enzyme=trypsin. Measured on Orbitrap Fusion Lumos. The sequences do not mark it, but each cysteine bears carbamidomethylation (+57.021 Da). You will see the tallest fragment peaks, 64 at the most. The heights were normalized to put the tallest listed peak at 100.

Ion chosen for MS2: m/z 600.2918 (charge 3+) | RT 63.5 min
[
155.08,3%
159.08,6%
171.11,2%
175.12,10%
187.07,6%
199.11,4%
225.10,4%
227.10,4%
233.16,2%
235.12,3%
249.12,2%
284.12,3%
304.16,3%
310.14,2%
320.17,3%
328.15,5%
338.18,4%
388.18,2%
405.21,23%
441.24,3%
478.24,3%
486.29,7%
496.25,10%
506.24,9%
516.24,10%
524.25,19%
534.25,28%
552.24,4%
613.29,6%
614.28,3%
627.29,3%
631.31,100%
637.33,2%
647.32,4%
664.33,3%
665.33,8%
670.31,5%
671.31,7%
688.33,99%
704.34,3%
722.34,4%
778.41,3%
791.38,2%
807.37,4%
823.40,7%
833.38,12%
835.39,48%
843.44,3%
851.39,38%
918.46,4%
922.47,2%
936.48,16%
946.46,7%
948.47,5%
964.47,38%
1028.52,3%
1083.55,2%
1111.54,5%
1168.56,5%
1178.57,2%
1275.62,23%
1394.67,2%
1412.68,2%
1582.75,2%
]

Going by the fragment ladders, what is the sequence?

Precursor m/z 600.2918, charge 3+, neutral mass 1797.854 Da.

y ladder, starting at 19.018 for water plus a proton, read from the C-terminus:
y1 175.12: +156.10 = R
y2 304.16: +129.04 = E
y3 405.21: +101.05 = T
y4 534.25: +129.04 = E
y5 631.31: +97.06 = P
y6 688.33: +57.02 = G
y7 835.39: +147.06 = F
y8 948.47: +113.08 = L/I
y10 1178.57: +230.10 = a gap consistent with E + T, or M + V
y11 1275.62: +97.05 = P
y12 1412.68: +137.06 = H
End of the y ladder to MH+: 386.18 = an unassigned stretch

The b ions, taken from the N-terminus, build up from a proton (1.007):
b 187.07: +186.06 = a gap consistent with W, or A + D, or E + G
b 524.25: +337.18 = an unassigned stretch
b 722.34: +198.09 = a gap consistent with P + T
b 851.39: +129.05 = E
b 964.47: +113.08 = L/I
b 1111.54: +147.07 = F
b 1168.56: +57.02 = G
b 1394.67: +226.11 = a gap consistent with E + P
MH+ minus water minus the last b ion: 386.18 = an unassigned stretch

Across the two ladders, b 187.07 to the complement of y 1412.68: 200.12 = a gap consistent with L/I + S, or T + V
Across the two ladders, b 722.34 to the complement of y 1178.57: 101.04 = T

These steps get as far as [186.06][200.12]HPTELFGPETER, leaving the gaps open. Mass does not tell L from I, so L stands for either.

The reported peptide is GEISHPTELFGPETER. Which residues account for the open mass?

GE weighs 186.064, for the gap of 186.06.
IS weighs 200.116, for the gap of 200.12.
Total: 1797.853 Da calculated, 1797.854 Da from the precursor.

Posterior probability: 0.99
Identified fragments: 631.31: y5 | 688.33: y6 | 835.39: y7 | 851.39: b8 | 964.47: b9 | 534.25: y4 | 1275.62: y11 | 405.21: y3 | 524.25: b5 | 936.48: a9 | 833.38: b8-H2O | 516.24: y4-H2O | 175.12: y1 | 496.25: a5 | 506.24: b5-H2O | 671.31: y6-NH3 | 823.40: a8 | 946.46: b9-H2O | 613.29: y5-H2O | 159.08: a2 | 187.07: b2 | 1111.54: b10 | 948.47: y8 | 670.31: y6-H2O | 1168.56: b11 | 328.15: internal PTE | 225.10: internal SH | 199.11: internal PT | 338.18: internal ISH | 722.34: b7 | 227.10: internal PE | 155.08: internal GP | 441.24: internal PTEL | 614.28: y5-NH3 | 235.12: internal HP | 704.34: b7-H2O | 304.16: y2 | 284.12: internal GPE | 320.17: internal ISH-H2O | 310.14: internal PTE-H2O | 1083.55: a10 | 388.18: y3-NH3 | 1394.67: b13 | 171.11: internal PT-CO | 1412.68: y12 | 1178.57: y10